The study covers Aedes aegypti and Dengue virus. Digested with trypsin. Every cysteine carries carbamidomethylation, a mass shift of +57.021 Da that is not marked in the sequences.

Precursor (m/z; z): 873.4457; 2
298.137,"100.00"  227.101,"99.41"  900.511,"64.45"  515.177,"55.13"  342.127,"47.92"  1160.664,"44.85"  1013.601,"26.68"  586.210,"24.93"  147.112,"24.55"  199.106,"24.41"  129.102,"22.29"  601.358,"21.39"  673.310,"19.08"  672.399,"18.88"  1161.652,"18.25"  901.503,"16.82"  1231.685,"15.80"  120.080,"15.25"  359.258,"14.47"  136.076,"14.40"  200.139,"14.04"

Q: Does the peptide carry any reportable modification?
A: Yes, namely acetylation on the N-terminus.

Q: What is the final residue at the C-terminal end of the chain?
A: K, that is, lysine.

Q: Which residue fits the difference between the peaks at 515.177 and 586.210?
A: The residue mass of alanine (A) is 71.037, which matches the gap of 71.033.

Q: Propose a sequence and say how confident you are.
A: [+42.0106]-MDPEAFLDIANQVIK [very high, 99%]

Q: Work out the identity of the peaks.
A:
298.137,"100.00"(internal-PEA)  227.101,"99.41"(internal-PE)  900.511,"64.45"(y8)  515.177,"55.13"(b4)  342.127,"47.92"(internal-DPE)  1160.664,"44.85"(y10)  1013.601,"26.68"(y9)  586.210,"24.93"(b5)  147.112,"24.55"(y1)  199.106,"24.41"(internal-PE-CO)  129.102,"22.29"(y1-H2O)  601.358,"21.39"(y5)  673.310,"19.08"(internal-PEAFLD)  672.399,"18.88"(y6)  1161.652,"18.25"(n/a)  901.503,"16.82"(n/a)  1231.685,"15.80"(y11)  120.080,"15.25"(imm. F)  359.258,"14.47"(y3)  136.076,"14.40"(n/a)  200.139,"14.04"(n/a)